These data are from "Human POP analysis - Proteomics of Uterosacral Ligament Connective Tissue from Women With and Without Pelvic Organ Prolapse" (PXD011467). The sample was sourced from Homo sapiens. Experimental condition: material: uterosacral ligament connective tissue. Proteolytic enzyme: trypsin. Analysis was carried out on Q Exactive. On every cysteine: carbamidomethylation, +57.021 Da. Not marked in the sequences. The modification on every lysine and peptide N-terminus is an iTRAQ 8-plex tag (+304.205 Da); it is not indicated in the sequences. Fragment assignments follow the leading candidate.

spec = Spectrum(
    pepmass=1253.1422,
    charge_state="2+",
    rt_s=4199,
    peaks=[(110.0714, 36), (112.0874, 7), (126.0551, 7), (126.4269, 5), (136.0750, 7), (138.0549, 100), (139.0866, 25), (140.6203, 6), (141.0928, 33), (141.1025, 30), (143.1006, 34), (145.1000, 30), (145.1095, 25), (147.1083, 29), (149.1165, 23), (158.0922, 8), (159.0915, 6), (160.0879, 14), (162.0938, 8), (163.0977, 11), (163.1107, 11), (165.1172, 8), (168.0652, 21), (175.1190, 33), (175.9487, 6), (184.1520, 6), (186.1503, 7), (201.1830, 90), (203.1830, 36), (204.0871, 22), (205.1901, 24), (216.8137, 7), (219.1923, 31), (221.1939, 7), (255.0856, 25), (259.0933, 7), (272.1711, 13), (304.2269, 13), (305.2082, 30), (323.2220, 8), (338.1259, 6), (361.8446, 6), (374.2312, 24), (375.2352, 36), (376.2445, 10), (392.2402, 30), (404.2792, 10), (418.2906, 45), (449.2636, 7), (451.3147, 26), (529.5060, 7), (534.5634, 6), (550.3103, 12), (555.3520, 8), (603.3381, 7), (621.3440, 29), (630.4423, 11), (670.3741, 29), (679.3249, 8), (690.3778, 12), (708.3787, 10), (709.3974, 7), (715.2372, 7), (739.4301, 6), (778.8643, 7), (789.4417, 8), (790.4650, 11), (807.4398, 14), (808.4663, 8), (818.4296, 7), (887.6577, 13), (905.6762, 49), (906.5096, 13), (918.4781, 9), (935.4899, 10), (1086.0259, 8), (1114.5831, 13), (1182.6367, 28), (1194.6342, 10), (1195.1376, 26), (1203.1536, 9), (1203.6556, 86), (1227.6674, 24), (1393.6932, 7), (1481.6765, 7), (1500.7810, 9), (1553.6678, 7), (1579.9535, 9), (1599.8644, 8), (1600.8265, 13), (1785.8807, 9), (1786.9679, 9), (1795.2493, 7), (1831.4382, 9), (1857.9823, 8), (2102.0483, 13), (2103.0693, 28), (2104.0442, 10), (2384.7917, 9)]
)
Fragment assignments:
H immonium 110.0714
R-NH3 immonium 112.0874
y(1)-NH3 158.0922
y(1) 175.1190
y(3) 375.2352
b(1) 418.2906
b(2) 555.3520
y(5) 603.3381
b(3) 670.3741
y(7) 807.4398
y(8)-NH3 918.4781
y(8) 935.4899
b(8) 1227.6674
Best candidate: LHDINAQMVEDQGFLDSLR
How sure: good
Other contenders: none close
Calculated monoisotopic mass: 2504.2636 Da; Explained intensity: 15%; Backbone bonds with an ion: 9 of 18; Protein match: AP-2 complex subunit beta (AP2B1, P63010); Organism: Homo sapiens; Neutral mass: 2504.270 Da; Stretches of unproven order: I4-M8, V9-D11, G13-F14, L15-D16, S17-L18